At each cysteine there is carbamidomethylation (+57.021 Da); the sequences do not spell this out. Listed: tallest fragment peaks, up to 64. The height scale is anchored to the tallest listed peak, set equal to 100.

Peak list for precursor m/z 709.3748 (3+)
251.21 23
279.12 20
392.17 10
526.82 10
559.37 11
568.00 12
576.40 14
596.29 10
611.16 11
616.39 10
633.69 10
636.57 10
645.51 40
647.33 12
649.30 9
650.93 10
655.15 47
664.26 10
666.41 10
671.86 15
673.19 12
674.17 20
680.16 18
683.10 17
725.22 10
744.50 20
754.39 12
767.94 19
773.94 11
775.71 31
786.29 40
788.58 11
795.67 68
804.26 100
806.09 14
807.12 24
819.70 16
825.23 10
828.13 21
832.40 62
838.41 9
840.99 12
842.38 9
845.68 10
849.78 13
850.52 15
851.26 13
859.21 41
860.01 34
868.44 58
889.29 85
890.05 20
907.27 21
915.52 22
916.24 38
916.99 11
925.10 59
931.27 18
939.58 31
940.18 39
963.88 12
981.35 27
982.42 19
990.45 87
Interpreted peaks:
645.51  y11^2
804.26  y14^2 +GLF
868.44  y15^2 +Q
279.12  b2 +DY
392.17  b3 +L
526.82  b9^2
576.40  b10^2 +V
832.40  b14^2
889.29  b15^2 +N
939.58  b16^2 +T
990.45  b17^2 +T
559.37  y5-18 or b5-18
775.71  y13^2 or b13^2
Proposed peptide: DYLQGLFSKVLERLNTTE (high, 99%)
Elemental formula: C95H152N24O31
Calculated mass: 2125.1055 Da
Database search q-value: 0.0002
Protein: Casein kinase I homolog 1 (cki1, P40233)
Protein positions: 272-289
Protein's organism: Schizosaccharomyces pombe
Order not fixed by the main ion series: D1-Y2, G5-F7, S8-K9, L11-L14

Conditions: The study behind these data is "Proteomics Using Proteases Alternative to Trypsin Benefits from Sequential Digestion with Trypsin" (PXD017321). Species sampled: Schizosaccharomyces pombe OY26. Sample details: strain: oy26; material: whole cell lysate; extract: in-gel digest with AspN. Digestion: Asp-N. The instrument in this experiment was LTQ Orbitrap Elite; ions were fragmented by CID. Fragment tolerance: 0.5 m/z.